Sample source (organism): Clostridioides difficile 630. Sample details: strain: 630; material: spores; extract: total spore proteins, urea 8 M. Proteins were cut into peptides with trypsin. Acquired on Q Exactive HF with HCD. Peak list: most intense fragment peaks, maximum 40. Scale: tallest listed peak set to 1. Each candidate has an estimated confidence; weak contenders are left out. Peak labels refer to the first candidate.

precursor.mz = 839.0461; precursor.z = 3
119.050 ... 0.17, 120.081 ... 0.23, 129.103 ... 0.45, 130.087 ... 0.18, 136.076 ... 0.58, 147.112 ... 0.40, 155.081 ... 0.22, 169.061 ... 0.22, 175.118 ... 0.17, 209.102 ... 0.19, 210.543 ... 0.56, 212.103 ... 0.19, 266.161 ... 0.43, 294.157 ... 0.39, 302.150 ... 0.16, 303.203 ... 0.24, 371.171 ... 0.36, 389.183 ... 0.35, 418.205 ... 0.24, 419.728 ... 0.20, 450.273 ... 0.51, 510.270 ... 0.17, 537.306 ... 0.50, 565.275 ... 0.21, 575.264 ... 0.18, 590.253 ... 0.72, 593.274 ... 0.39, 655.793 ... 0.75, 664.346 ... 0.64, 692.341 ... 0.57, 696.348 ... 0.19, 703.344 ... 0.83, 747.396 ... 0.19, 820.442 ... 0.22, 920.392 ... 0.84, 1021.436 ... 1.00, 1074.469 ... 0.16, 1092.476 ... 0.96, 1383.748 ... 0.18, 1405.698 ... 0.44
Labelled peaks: 175.118: y1 +R; 418.205: y3 +EN; 590.253: y5 +GD; 703.344: y6 +L; 920.392: y8 +GC(+57.02); 1021.436: y9 +T; 1092.476: y10 +A; 209.102: b2 +HA; 510.270: b5 +SLT; 696.348: b6 +W; 655.793: b11^2; 1074.469: y10-18
Assignment: HASLTWNEQNELATGC(+57.02)LGDENR, probability 99%
PTMs: carbamidomethylation on C16
Elemental formula: C103H159N33O39S
Monoisotopic mass: 2514.1194 Da
Mass error: -1.1 ppm
Protein match: Peptidase, M19 family (CD630_16460, Q186K2)
Position in protein: 125-146
Observed mass: 2514.116 Da
Order not fixed by the main ion series: H1-A2, S3-T5, N7-E11, G15-C16, G18-D19, E20-N21